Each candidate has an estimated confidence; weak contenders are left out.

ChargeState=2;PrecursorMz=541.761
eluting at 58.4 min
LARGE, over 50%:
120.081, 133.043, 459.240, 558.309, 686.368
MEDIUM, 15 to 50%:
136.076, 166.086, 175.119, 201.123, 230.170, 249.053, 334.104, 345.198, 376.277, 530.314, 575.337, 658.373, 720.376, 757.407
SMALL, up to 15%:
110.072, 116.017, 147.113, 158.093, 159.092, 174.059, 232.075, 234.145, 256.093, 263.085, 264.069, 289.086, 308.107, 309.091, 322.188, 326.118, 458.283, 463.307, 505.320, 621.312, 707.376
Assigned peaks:
y1: 166.086
y2: 326.118
b1: 345.198
b3: 459.240
b4: 558.309
b5: 686.368
b6: 757.407
y2-H2O: 308.107
a4: 530.314
a5: 658.373
AC[+57.0215] internal: 232.075
immonium F: 120.081
immonium C(cam): 133.043
cleaved tag: 230.170
Assignment: [+229.1629]-DGGVQAC[+57.0215]F
Estimated confidence: firm
Modifications: a TMT 6/10/11-plex tag on the N-terminus and carbamidomethylation on C7
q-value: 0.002
Neutral mass: 1081.507 Da

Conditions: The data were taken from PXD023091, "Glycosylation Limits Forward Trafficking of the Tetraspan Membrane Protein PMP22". The specimen is from Homo sapiens. Sample conditions: strain: HEK293; material: cell lysate; treatment: anti-myc co-immunoprecipitation (PMP22 bait); extract: anti-myc immunoprecipitate; method: TMT 6-plex, MudPIT LC-MS/MS. The protease here was trypsin. Fragmentation type: HCD.